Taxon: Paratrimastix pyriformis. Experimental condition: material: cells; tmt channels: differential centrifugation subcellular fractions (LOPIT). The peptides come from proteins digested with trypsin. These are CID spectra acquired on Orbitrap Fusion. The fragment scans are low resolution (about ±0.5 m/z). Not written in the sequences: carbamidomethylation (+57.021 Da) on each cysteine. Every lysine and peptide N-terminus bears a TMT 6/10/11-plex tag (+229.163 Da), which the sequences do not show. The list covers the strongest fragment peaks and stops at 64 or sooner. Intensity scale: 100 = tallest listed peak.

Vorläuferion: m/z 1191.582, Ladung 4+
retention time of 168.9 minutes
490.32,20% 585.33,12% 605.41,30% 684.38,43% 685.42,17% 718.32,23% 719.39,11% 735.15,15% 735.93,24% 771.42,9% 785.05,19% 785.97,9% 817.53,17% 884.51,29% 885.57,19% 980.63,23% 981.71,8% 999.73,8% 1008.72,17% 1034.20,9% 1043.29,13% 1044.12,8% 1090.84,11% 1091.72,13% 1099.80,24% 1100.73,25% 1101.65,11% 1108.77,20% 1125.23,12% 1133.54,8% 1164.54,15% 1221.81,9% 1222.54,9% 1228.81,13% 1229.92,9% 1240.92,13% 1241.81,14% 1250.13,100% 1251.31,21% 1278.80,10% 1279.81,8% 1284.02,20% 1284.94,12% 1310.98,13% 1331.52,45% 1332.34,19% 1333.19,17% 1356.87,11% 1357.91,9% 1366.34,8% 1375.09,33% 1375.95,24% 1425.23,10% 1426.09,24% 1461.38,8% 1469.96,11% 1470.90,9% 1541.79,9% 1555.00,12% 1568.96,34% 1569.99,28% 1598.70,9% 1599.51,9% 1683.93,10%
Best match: NQLVSLSEQQLVDCATSYGNEGCNGGLMTEGIQYVIDNK
Estimated confidence: 99%
Calculated mass: 4762.2930 Da
Matched intensity: 59%
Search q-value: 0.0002
Source protein: Cysteine proteinase 3 (PAPYR_4422, A0ABQ8UKC4)
Residues: 149-187
Protein's organism: Paratrimastix pyriformis
Measured neutral mass: 4762.299 Da
Peaks accounted for: y2 490.32; y3 605.41; y4 718.32; y5 817.53; y6 980.63; y7 1108.77; y8 1221.81; y9 1278.80; y18++ 1099.80; y19++ 1164.54; y22++ 1331.52; y23++ 1375.09; y24++ 1425.23; y27++ 1598.70; b3 585.33; b4 684.38; b5 771.42; b6 884.51; b8 1100.73; b9 1228.81; b10 1356.87; b11 1469.96; b12 1568.96; b13 1683.93; b21++ 1284.02; y7-NH3 1091.72; b16-H2O++ 999.73; b4 iso1 685.42; y4 iso1 719.39; b6 iso1 885.57; y6 iso1 981.71; b8 iso1 1101.65; b9 iso1 1229.92; y9 iso1 1279.81; b10 iso1 1357.91; b11 iso1 1470.90; b12 iso1 1569.99